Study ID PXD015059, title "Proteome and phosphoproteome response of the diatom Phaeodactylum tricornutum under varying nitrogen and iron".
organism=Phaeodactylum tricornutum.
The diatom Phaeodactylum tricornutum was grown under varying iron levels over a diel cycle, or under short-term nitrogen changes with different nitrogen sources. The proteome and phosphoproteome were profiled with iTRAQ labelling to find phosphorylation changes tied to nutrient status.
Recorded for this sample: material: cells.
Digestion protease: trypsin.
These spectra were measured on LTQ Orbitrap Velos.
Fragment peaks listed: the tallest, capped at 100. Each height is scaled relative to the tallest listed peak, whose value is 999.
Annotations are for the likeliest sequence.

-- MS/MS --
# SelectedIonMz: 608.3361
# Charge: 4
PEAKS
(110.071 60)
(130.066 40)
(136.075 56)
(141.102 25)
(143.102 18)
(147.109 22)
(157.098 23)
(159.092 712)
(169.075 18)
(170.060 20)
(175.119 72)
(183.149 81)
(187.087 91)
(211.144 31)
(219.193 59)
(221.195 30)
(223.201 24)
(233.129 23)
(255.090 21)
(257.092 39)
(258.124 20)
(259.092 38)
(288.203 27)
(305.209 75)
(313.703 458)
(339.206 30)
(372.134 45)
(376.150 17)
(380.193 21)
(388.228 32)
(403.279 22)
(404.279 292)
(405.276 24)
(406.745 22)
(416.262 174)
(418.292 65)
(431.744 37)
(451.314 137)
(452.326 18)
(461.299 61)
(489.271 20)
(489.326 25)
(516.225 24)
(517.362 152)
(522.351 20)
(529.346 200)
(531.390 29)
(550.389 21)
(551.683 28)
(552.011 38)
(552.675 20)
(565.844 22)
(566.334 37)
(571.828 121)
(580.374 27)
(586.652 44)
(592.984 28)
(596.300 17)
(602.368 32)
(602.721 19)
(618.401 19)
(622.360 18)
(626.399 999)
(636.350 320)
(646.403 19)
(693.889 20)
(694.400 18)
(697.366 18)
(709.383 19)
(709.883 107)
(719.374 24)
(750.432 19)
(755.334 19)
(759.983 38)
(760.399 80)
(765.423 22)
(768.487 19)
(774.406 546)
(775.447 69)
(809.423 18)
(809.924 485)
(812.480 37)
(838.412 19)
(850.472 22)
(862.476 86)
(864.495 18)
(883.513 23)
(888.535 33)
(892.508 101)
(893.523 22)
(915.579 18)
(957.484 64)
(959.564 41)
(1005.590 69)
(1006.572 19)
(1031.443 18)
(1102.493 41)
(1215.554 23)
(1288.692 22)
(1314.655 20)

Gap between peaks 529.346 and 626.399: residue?
The difference is 97.053, which corresponds to proline (P), residue mass 97.053.

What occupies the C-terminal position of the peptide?
Arginine (R)

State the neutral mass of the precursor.
M = (m/z − 1.00728) × 4 = 2429.315 Da.

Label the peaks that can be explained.
- 175.119: y1 +R
- 288.203: y2 +L
- 416.262: y3 +Q
- 529.346: y4 +I
- 626.399: y5 +P
- 313.703: y5²⁺
- 812.480: y6 +W
- 406.745: y6²⁺
- 883.513: y7 +A
- 957.484: y15²⁺
- 404.279: b1 +[+304.2054]-V
- 517.362: b2 +L
- 892.508: b5 +PYD
- 1005.590: b6 +I
- 571.828: b7²⁺ +H
- 636.350: b8²⁺ +E
- 709.883: b9²⁺ +F
- 774.406: b10²⁺ +Q[+0.9840]
- 809.924: b11²⁺ +A
- 183.149: int. LP-CO
- 211.144: int. LP
- 258.124: int. AW
- 376.150: int. PYD
- 380.193: int. IHE
- 755.334: int. PYDIHE
- 110.071: imm H
- 136.075: imm Y
- 159.092: imm W

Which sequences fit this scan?
  [+304.2054]-VLPYDIHEFQ[+0.9840]AWPIQLR	90%
  [+304.2054]-VLPYDIHEFQAWPIQLR as its M+1 isotope	5%

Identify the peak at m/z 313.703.
m/z 313.703 corresponds to y5²⁺, i.e. the last 5 residues (PIQLR), charge 2+.

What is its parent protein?
Heat shock protein Hsp70 (HSP70F, B7GE61), residues 423 to 439.

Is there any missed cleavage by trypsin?
It has none.

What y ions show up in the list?
y1, y2, y3, y4, y5, y6, y7 and y15.